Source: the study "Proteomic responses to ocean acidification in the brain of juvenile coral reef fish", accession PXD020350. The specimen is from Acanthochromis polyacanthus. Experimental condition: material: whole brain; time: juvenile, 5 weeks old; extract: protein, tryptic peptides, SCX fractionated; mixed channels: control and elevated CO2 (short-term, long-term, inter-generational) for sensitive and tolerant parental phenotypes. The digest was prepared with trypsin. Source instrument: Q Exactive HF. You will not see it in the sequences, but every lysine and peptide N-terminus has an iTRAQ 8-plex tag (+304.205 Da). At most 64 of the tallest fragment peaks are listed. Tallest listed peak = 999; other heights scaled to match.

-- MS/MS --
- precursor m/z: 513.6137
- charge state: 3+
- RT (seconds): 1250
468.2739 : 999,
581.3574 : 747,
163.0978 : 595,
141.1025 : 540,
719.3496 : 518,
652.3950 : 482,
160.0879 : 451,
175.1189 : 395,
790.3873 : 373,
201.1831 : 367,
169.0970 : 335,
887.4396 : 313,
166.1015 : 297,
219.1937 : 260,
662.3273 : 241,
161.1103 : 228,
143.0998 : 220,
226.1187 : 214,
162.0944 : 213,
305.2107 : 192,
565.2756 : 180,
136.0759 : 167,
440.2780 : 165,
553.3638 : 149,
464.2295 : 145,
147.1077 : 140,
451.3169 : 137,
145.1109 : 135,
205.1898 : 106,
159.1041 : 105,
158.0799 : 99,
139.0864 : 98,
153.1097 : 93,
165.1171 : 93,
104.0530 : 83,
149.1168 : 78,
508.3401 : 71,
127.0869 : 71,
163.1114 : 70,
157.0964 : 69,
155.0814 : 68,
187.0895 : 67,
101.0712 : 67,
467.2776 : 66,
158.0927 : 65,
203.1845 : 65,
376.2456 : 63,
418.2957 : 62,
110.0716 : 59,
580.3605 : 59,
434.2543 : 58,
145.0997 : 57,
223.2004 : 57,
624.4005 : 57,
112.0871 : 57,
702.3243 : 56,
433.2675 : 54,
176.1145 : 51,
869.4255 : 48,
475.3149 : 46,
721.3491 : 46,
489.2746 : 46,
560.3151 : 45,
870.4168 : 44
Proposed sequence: YLAPAGPTGTMR, 99%
Monoisotopic mass: 1537.8230 Da; Intensity explained: 58%; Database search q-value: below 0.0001; Source protein: Fascin (A0A3Q1GQQ5); Location: 230-241; Organism: Acanthochromis polyacanthus; Neutral mass: 1537.819 Da; Order taken from the database: G9-M11
Annotation: [(468.2739, "b1"), (581.3574, "b2"), (141.1025, "int AP-CO"), (719.3496, "y7"), (652.3950, "b3"), (175.1189, "y1"), (790.3873, "y8"), (169.0970, "int AP"), (887.4396, "y9"), (662.3273, "y6"), (226.1187, "int PAG"), (305.2107, "cleaved tag"), (565.2756, "y5"), (136.0759, "immonium Y"), (440.2780, "a1"), (553.3638, "a2"), (464.2295, "y4"), (104.0530, "immonium M"), (127.0869, "int GP-CO"), (155.0814, "int GP"), (158.0927, "y1-NH3"), (624.4005, "a3"), (112.0871, "immonium R-NH3"), (702.3243, "y7-NH3"), (869.4255, "y9-H2O"), (870.4168, "y9-NH3")]